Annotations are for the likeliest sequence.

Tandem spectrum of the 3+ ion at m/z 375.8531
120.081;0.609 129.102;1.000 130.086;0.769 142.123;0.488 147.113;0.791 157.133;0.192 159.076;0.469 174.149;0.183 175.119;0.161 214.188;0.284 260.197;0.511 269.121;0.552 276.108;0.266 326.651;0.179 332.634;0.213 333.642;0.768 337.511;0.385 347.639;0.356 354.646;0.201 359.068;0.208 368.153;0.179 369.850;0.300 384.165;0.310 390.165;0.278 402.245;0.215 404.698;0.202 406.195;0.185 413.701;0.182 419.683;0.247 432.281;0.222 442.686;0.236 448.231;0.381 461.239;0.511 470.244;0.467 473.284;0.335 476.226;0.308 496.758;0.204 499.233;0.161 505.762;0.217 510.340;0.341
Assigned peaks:
* 147.113 = y1
* 260.197 = y2
* 432.281 = y4
* 413.701 = y7++
* 470.244 = y8++
* 505.762 = y9++
* 337.511 = y9+++
* 129.102 = y1-H2O
* 130.086 = y1-NH3
* 404.698 = y7-H2O++
* 461.239 = y8-H2O++
* 496.758 = y9-H2O++
* 159.076 = a2
* 369.850 = parent-H2O+++
Possible sequences:
1. DALNIETAIK with a calcium ion in place of two protons (+37.947 Da); the site is not settled: 90%

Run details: The biological material was derived from Homo sapiens. Sample details: strain: LX-2; material: hepatic stellate cell lysate (in vitro labeling); comparison: 10 µM DP-PT probe versus 10 µM DP-PT probe plus 50 µM DP. Enzymatic digestion was performed using trypsin. Acquired on Q Exactive with HCD.